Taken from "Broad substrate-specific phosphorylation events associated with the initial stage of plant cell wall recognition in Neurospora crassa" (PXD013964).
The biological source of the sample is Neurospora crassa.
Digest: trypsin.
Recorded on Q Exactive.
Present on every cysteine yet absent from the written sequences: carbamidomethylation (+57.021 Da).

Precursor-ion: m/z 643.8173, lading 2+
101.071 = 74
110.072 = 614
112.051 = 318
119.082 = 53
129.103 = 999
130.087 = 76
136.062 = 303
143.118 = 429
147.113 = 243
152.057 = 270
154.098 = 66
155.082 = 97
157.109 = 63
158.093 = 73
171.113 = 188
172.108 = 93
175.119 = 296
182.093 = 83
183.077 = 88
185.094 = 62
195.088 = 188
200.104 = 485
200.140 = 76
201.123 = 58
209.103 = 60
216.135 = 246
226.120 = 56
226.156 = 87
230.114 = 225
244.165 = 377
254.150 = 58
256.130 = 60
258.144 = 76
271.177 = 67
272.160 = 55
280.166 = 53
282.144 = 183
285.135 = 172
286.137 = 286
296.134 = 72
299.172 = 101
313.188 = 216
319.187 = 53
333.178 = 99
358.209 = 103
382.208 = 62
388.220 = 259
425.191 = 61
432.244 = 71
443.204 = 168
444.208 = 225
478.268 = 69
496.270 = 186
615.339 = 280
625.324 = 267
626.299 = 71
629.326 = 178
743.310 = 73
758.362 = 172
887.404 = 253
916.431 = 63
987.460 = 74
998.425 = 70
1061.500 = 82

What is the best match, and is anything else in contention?
GITQEEAAENPK (high)

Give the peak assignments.
- y1, 147.113
- y2, 244.165
- y3, 358.209
- y6, 629.326
- y7, 758.362
- y8, 887.404
- y8^2, 444.208
- b2, 171.113
- b3, 272.160
- y1-18, 129.103
- y1-17, 130.087
- y2-18, 226.156
- y9-17, 998.425
- b3-18, 254.150
- b4-18, 382.208
- a2, 143.118
- immonium Q, 101.071

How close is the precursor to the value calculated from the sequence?
The m/z calculates to 643.8148, so the error is +3.9 ppm.

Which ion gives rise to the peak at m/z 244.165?
m/z 244.165 is labelled y2, which refers to the last 2 residues (PK), charge 1+.